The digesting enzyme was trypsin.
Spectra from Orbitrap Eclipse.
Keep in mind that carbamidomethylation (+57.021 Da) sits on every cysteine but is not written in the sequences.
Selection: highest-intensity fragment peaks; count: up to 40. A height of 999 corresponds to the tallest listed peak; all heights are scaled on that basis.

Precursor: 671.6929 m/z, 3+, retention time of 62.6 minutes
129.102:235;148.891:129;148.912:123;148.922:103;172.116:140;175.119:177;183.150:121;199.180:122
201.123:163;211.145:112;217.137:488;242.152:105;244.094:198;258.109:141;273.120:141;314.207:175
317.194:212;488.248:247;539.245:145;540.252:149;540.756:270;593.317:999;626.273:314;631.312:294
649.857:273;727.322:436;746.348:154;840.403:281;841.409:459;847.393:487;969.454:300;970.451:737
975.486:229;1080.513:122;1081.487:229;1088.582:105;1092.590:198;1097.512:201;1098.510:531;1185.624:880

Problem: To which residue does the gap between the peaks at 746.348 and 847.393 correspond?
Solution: Observed difference: 101.045. Matching residue: threonine (T). Residue mass: 101.048.

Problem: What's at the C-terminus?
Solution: Arginine, R.

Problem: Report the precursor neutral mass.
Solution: 2012.057 Da, obtained as 3 × (m/z − 1.00728).

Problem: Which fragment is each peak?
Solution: 175.12 (y1), 317.19 (y3), 631.31 (y6), 746.35 (y7), 847.39 (y8), 975.49 (y9), 488.25 (y9++), 1185.62 (y11), 593.32 (y11++), 649.86 (y12++), 273.12 (b3), 258.11 (internal ADA), 314.21 (internal SIL)

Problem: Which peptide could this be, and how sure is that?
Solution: TGNESILIPLKTDQADAAR, 99%
Probably co-isolated: MLQELTSCGFR [z=2] - 626.27 (y5), 727.32 (y6), 840.40 (y7), 969.45 (y8), 1097.51 (y9)